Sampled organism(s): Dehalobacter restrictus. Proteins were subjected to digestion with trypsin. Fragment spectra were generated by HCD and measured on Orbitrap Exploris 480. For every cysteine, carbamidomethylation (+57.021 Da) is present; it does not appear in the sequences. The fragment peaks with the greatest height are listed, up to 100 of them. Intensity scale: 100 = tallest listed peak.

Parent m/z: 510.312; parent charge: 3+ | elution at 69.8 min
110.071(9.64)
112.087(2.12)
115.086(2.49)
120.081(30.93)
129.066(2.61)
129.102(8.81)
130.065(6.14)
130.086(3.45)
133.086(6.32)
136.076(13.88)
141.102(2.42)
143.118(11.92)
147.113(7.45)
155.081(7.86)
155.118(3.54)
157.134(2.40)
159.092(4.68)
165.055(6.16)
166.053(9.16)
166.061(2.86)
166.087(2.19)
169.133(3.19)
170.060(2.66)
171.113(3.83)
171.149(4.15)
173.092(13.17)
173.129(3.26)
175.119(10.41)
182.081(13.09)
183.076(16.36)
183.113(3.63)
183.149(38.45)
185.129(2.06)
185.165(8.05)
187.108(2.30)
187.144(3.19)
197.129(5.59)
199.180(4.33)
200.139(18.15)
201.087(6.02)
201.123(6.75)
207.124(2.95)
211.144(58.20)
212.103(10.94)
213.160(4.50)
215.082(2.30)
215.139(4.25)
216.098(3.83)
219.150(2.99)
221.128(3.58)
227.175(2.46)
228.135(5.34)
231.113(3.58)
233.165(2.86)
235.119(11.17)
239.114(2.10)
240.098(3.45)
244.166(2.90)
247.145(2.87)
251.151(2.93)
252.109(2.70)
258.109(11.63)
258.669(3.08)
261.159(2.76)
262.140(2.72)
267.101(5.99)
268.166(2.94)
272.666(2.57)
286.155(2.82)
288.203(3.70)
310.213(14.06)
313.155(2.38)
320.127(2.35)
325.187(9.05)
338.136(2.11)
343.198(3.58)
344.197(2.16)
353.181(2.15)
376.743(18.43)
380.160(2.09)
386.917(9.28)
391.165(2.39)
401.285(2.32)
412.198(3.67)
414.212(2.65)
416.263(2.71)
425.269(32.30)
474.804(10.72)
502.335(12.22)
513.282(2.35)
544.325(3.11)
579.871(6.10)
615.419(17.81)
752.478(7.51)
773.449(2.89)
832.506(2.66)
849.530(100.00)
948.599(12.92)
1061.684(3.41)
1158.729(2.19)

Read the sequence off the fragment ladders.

The precursor sits at m/z 510.312 with charge 3+, so the neutral mass is 1527.914 Da.

y series, C-terminal residue first, counted from water plus a proton (19.018):
y1 175.119: +156.101 = R
y2 288.203: +113.084 = L/I
y3 401.285: +113.082 = L/I
y4 502.335: +101.050 = T
y5 615.419: +113.084 = L/I
y6 752.478: +137.059 = H
y7 849.530: +97.052 = P
y8 948.599: +99.069 = V
y9 1061.684: +113.085 = L/I
y10 1158.729: +97.045 = P
From the final y ion to the full peptide (MH+): 370.19 = an unread stretch

In the b series, reading runs from the N-terminus and begins at a proton (1.007):
b2 201.087: +200.080 = a gap that may be A + E (this step gives no order)
b3 258.109: +57.022 = G

b 258.109 plus y 1158.729 differs from the neutral mass plus two protons by 113.09 = L/I

Reading, N- to C-terminus: [200.080 Da]GLPLVPHLTLLR (unresolved stretches are given as masses). I and L are not distinguished.

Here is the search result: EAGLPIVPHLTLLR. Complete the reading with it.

200.080: EA, 200.080 by calculation
The peptide's calculated mass is 1527.914 Da.

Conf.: 99%
Fragment assignments: y1+ +R 175.119, y2+ +L 288.203, y3+ +L 401.285, y4+ +T 502.335, y5+ +L 615.419, y6+ +H 752.478, y6++ 376.743, y7+ +P 849.530, y7++ 425.269, y8+ +V 948.599, y8++ 474.804, y9+ +I 1061.684, y10+ +P 1158.729, y10++ 579.871, b2+ +EA 201.087, b3+ +G 258.109, y7-NH3+ 832.506, y7-H2O++ 416.263, b2-H2O+ 183.076, b3-H2O+ 240.098, b4-H2O+ 353.181, a2+ 173.092, GLP internal 268.166, PIV internal 310.213, PIVPH internal 544.325, imm. H 110.071, imm. R-NH3 112.087